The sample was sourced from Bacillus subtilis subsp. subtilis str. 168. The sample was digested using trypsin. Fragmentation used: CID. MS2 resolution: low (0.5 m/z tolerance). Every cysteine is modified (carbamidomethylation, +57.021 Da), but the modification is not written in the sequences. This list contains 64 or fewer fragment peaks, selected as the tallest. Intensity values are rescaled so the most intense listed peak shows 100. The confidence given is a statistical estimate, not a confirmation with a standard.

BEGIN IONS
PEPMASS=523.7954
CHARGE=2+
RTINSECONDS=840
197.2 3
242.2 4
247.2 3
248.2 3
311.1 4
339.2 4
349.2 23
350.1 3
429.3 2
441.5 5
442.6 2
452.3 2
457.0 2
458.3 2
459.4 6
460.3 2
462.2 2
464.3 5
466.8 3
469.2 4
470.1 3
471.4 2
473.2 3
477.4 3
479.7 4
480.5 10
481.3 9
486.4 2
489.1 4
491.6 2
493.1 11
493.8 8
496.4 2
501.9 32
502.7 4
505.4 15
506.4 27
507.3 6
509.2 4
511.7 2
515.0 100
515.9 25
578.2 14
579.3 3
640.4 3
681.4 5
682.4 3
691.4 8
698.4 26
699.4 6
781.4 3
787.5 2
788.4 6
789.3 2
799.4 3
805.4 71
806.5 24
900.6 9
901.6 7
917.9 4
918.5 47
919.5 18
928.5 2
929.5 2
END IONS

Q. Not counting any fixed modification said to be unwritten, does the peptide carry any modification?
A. No modifications to list.

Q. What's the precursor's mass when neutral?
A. 1045.576 Da, from (m/z − 1.00728) × 2.

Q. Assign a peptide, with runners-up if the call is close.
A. KININDTTK, probability 99%

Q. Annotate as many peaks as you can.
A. 242.2 is b(2)+, 248.2 is y(2)+, 339.2 is b(3)-NH3+, 349.2 is y(3)+, 350.1 is y(3)+ isotope, 452.3 is b(4)-NH3+, 464.3 is y(4)+, 515.0 is p-H2O++, 578.2 is y(5)+, 579.3 is y(5)+ isotope, 681.4 is b(6)-NH3+, 682.4 is b(6)-NH3+ isotope, 691.4 is y(6)+, 698.4 is b(6)+, 699.4 is b(6)+ isotope, 781.4 is b(7)-H2O+, 787.5 is y(7)-H2O+, 788.4 is y(7)-NH3+, 789.3 is y(7)-NH3+ isotope, 799.4 is b(7)+, 805.4 is y(7)+, 806.5 is y(7)+ isotope, 900.6 is b(8)+, 918.5 is y(8)+, 919.5 is y(8)+ isotope

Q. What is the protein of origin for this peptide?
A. Succinate dehydrogenase flavoprotein subunit (sdhA, P08065), residues 488 to 496.

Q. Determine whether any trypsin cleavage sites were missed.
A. Missed cleavages: 1; C-terminal to K1.

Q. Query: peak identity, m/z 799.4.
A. m/z 799.4, ion b(7)+, the first 7 residues (KININDT), charge 1+.